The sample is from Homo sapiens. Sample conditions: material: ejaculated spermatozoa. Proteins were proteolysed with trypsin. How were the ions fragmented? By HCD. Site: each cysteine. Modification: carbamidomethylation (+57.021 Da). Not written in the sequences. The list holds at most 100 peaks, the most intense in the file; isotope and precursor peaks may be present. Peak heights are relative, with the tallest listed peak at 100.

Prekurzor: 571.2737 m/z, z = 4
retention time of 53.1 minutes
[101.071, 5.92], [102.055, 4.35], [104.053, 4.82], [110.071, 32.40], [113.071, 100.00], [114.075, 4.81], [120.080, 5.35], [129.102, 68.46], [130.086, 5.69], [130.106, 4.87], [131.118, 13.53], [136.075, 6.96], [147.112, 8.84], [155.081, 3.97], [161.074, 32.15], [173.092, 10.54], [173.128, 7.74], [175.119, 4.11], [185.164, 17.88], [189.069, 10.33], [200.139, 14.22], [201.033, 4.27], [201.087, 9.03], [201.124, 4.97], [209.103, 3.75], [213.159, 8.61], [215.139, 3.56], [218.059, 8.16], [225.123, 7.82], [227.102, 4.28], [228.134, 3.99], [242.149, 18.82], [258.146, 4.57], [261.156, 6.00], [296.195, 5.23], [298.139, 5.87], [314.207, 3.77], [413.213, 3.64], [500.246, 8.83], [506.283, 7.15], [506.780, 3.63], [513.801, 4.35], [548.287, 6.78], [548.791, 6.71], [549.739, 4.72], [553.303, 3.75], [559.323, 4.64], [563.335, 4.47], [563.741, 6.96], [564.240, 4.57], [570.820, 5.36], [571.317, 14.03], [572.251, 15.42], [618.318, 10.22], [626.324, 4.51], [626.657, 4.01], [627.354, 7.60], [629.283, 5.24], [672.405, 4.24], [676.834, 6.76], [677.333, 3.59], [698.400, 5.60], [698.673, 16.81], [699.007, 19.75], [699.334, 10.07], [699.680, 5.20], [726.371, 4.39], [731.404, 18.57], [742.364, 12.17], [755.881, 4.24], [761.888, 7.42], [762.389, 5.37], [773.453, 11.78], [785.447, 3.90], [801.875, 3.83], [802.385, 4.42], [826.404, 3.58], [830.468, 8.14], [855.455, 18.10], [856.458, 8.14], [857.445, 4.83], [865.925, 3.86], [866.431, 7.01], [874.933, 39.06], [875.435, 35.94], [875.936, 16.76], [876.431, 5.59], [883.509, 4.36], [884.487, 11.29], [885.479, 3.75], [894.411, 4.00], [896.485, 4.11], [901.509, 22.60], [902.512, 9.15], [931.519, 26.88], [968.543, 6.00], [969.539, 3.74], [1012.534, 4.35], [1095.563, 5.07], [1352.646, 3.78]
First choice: GMGCKPEAVCSHIIIESHEK
Confidence in the match: 99%
Modifications: only the fixed ones
Formula: C95H156N28O31S3
Mass error: +0.2 ppm
Matched intensity: 43%
Backbone bonds with an ion: 15 of 19
Protein match: Centrosome-associated protein ALMS1 (ALMS1, Q8TCU4)
Organism: Homo sapiens
Matched peaks: 129.102 y1-18; 874.933 y15^2; 875.435 y15^2+i; 110.071 immonium H; 161.074 a2; 699.007 y18^3+i; 855.455 y7; 698.673 y18^3; 875.936 y15^2+2i; 742.364 y6; 189.069 b2; 147.112 y1; 500.246 y4; 856.458 y7+i; 761.888 y13^2; 866.431 y15-18^2+i; 676.834 y11^2; 968.543 y8; 298.139 internal PEA; 130.086 y1-17; 876.431 y15^2+3i; 762.389 y13^2+i; 629.283 y5; 130.106 y1-18+i; 104.053 immonium M; 258.146 y2-18; 626.324 y16^3; 726.371 y12^2; 102.055 immonium E; 626.657 y16^3+i; 865.925 y15-18^2; 1352.646 y11; 553.303 y9^2; 969.539 y8+i; 413.213 y3; 677.333 y11^2+i; 826.404 y14^2